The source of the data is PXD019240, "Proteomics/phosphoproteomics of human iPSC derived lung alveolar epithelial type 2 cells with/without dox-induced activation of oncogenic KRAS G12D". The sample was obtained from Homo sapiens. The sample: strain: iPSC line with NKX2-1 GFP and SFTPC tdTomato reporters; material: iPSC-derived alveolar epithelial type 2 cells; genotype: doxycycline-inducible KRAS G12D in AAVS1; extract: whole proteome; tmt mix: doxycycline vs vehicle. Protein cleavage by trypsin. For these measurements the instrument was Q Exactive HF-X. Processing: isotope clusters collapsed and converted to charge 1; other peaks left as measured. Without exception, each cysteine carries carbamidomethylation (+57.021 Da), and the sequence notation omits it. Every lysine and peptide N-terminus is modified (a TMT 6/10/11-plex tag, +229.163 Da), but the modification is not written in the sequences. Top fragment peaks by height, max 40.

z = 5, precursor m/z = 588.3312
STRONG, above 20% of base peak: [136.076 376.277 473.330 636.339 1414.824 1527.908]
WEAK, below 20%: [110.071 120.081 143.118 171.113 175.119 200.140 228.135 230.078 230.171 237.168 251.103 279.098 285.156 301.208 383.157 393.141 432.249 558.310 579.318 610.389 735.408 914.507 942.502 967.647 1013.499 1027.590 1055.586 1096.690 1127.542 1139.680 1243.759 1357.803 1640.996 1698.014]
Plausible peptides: {"AMFGVYDNIGILGNFEKHPK": "99%"}
Mods: only the fixed ones; Elemental formula: C128[13C]12H216N29[15N]3O34S; Monoisotopic mass: 2936.6191 Da; Precursor error: +0.2 ppm; Intensity explained: 95%; Bond coverage: 18 of 19; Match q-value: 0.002; From protein: Large ribosomal subunit protein mL51 (MRPL51, Q4U2R6); Species: Homo sapiens; Observed mass: 2936.620 Da; Order not shown by the fragments: Y6-D7
Labelled peaks: 110.071 -> Imm-H, 120.081 -> Imm-F, 136.076 -> Imm-Y, 143.118 -> internal IG-CO, 171.113 -> internal IG, 200.140 -> internal NI-CO, 228.135 -> internal NI, 230.078 -> internal DN, 230.171 -> cleaved tag, 237.168 -> y2++, 251.103 -> internal YD-CO, 279.098 -> internal YD, 285.156 -> internal NIG, 301.208 -> b1, 376.277 -> y1, 393.141 -> internal YDN, 432.249 -> b2, 473.330 -> y2, 579.318 -> b3, 610.389 -> y3, 636.339 -> b4, 735.408 -> b5, 967.647 -> y4, 1013.499 -> b7, 1096.690 -> y5, 1127.542 -> b8, 1243.759 -> y6, 1357.803 -> y7, 1414.824 -> y8, 1527.908 -> y9, 1640.996 -> y10, 1698.014 -> y11